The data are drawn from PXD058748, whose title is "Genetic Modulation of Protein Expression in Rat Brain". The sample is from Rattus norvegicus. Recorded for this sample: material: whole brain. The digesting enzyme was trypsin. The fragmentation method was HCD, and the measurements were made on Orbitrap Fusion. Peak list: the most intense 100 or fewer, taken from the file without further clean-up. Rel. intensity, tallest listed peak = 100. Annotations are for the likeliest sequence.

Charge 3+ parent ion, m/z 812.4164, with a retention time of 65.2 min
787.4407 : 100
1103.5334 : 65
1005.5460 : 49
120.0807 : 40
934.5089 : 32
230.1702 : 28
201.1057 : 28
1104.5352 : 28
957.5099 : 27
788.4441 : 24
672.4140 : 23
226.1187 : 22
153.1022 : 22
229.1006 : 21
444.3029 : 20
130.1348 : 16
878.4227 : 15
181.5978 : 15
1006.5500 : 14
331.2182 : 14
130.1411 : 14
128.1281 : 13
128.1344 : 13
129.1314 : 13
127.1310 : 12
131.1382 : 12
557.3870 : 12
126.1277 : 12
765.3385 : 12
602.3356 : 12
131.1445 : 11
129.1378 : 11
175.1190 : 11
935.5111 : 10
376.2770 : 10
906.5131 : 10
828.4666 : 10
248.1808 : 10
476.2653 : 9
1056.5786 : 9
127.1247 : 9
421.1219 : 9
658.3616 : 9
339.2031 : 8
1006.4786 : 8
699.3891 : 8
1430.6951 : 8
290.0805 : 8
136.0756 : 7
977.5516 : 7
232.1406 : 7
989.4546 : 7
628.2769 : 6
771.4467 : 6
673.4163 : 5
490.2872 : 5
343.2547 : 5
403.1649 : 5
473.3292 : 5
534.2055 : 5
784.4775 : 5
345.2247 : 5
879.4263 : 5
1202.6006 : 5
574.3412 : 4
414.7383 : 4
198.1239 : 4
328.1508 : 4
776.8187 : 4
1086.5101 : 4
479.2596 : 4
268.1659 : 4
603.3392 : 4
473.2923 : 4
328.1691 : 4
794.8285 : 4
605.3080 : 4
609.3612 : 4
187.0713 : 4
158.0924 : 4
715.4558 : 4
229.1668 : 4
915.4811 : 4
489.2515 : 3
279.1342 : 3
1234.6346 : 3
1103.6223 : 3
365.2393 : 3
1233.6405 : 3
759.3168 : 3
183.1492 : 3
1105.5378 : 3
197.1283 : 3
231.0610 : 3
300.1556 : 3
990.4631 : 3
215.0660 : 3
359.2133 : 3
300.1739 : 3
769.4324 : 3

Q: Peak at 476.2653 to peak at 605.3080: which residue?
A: The gap is 129.0427, which matches glutamate (E), residue mass 129.0426.

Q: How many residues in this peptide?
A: Residues: 19.

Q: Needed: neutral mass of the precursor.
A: The neutral mass is 2434.227 Da, from (m/z − 1.00728) × 3.

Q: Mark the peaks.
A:
y1 +R 175.12
y2 +G 232.14
y3 +L 345.22
y4 +M 476.27
y5 +E 605.31
y6 +C[+57.0215] 765.34
y7 +L 878.42
y8 +Q 1006.48
y9 +P 1103.53
y10 +V 1202.60
y12 +PM 1430.70
b1 +[+229.1629]-T 331.22
b2 +L 444.30
b3 +L 557.39
b4 +D 672.41
b5 +D 787.44
b6 +F 934.51
b7 +A 1005.55
b9 +PM 1233.64
y1-NH3 158.09
y8-NH3 989.45
y9-NH3 1086.51
b5-H2O 769.43
a6 906.51
a7 977.55
internal VP 197.13
internal PQ-CO 198.12
internal PM-CO 201.11
internal PQ 226.12
internal PM 229.10
internal DD 231.06
internal C[+57.0215]E 290.08
internal PMV 328.17
internal PQL 339.20
internal LC[+57.0215]E 403.16
internal C[+57.0215]EM 421.12
internal LC[+57.0215]EM 534.21
internal PQLC[+57.0215]E 628.28
internal PQLC[+57.0215]EM 759.32
imm(F) 120.08
intact tag 230.17
reporter 126.13
reporter 127.12
reporter 127.13
reporter 128.13
reporter 128.13
reporter 129.13
reporter 129.14
reporter 130.13
reporter 130.14
reporter 131.14
reporter 131.14
b4 iso1 673.42
b5 iso1 788.44
y7 iso1 879.43
b6 iso1 935.51
y8-NH3 iso1 990.46
b7 iso1 1006.55
y9 iso1 1104.54
y9 iso2 1105.54
b9 iso1 1234.63

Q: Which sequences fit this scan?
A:
1. [+229.1629]-TLLDDFAPMVPQLC[+57.0215]EMLGR [near certain]

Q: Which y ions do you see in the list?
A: y1, y2, y3, y4, y5, y6, y7, y8, y9, y10 and y12.

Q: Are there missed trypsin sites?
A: No, none.